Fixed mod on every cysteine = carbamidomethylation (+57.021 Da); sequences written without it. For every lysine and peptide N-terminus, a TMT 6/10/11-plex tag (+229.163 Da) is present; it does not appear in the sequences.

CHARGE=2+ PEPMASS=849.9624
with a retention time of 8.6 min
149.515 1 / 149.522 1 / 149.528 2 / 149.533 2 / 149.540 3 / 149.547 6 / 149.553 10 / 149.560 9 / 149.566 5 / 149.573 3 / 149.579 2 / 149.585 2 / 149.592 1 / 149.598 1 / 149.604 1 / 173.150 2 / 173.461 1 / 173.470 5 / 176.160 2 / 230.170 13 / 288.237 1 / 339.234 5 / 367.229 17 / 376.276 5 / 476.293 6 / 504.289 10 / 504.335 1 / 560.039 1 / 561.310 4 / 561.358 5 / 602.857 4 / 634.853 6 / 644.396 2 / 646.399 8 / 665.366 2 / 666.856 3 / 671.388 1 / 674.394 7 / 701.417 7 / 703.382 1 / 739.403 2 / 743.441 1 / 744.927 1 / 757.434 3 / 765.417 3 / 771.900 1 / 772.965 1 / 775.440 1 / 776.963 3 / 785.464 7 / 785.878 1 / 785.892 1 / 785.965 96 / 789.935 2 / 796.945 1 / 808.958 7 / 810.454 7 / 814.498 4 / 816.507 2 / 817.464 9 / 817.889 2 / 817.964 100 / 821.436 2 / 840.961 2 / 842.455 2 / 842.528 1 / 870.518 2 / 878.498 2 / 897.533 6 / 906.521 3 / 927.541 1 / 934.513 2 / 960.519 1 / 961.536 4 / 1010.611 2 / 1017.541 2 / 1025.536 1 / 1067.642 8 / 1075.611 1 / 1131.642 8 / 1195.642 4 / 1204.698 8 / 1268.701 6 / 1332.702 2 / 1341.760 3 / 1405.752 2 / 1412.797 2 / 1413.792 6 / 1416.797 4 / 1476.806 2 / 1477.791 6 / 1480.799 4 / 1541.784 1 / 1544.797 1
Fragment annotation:
376.276: y1 +K
504.335: y2 +Q
561.358: y3 +G
765.417: y5 +GM(ox)
878.498: y6 +I
1025.536: y7 +M(ox)
1195.642: y9 +GI
1332.702: y10 +H
666.856: y10 2+
367.229: b1 +H
504.289: b2 +H
561.310: b3 +G
674.394: b4 +I
821.436: b5 +M(ox)
934.513: b6 +I
644.396: y4-CH4SO
701.417: y5-CH4SO
814.498: y6-CH4SO
961.536: y7-CH4SO
1131.642: y9-CH4SO
1268.701: y10-CH4SO
634.853: y10-CH4SO 2+
757.434: b5-CH4SO
870.518: b6-CH4SO
927.541: b7-CH4SO
339.234: a1
476.293: a2
646.399: a4
906.521: a6
817.964: precursor-CH4SO 2+
840.961: precursor-H2O 2+
230.170: intact tag
Candidate sequences:
* HHGIM(ox)IGM(ox)GQK	0.99
Modifications: oxidation on M5 and oxidation on M8
Monoisotopic mass: 1697.9111 Da
Intensity explained: 47%
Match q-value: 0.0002
Organism: Chaetomium thermophilum
Order not fixed by the main ion series: G7-M8

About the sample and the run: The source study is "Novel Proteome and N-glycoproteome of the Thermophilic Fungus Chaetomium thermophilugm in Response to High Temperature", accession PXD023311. The sample is from Thermochaetoides thermophila. Conditions of this sample: strain: CGMCC 3.17990; material: mycelium; medium: CCM medium; time: 3 days growth; temperature: 30, 50 and 55 °C mixed in one TMT set; fraction: 15. The enzyme used for digestion was trypsin. The fragmentation method was HCD, and the measurements were made on Q Exactive Plus.